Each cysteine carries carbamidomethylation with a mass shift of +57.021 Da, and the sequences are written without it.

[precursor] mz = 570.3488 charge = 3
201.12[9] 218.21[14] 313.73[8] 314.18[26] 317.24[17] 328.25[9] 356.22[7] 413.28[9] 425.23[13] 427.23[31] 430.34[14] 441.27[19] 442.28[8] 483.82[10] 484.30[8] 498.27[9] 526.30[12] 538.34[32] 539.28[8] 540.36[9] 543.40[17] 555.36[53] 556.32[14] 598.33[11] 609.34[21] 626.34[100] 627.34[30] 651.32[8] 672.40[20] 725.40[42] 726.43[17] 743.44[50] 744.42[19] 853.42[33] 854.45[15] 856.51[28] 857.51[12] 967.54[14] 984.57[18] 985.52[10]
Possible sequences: {"KGAALNAVQIAELLVAK": "99%"}
Monoisotopic mass: 1708.0247 Da
Precursor mass error: -0.1 ppm
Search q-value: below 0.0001
From protein: Aspartate-semialdehyde dehydrogenase (asd, Q118P3)
Residues: 319-335
Protein's organism: Trichodesmium erythraeum
Observed mass: 1708.025 Da
Fragment annotation: b7 (626.34) | b6 (555.36) | y7 (743.44) | b8 (725.40) | b9 (853.42) | b6-NH3 (538.34) | b9²⁺ (427.23) | b7 13C (627.34) | y8 (856.51) | b7²⁺ (314.18) | b7-NH3 (609.34) | y6 (672.40) | y7 13C (744.42) | b5 (441.27) | y9 (984.57) | y5 (543.40) | y3 (317.24) | b9 13C (854.45) | y4 (430.34) | y9-NH3 (967.54) | y2 (218.21) | b6 13C (556.32) | y5-NH3 (526.30) | y8 13C (857.51) | a7 (598.33) | y9 13C (985.52) | b10²⁺ or y9-H2O²⁺ (483.82) | y2-NH3 (201.12) | b4 (328.25) | y4-NH3 or a5 (413.28) | b6-NH3 13C (539.28)

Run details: Species: Trichodesmium erythraeum IMS101. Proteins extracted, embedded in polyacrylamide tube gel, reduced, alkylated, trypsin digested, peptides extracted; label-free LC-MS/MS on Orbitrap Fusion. The sample: strain: IMS101. The peptides result from digestion with trypsin. The data come from Orbitrap Fusion. Expect fragment mass errors of up to 0.5 m/z.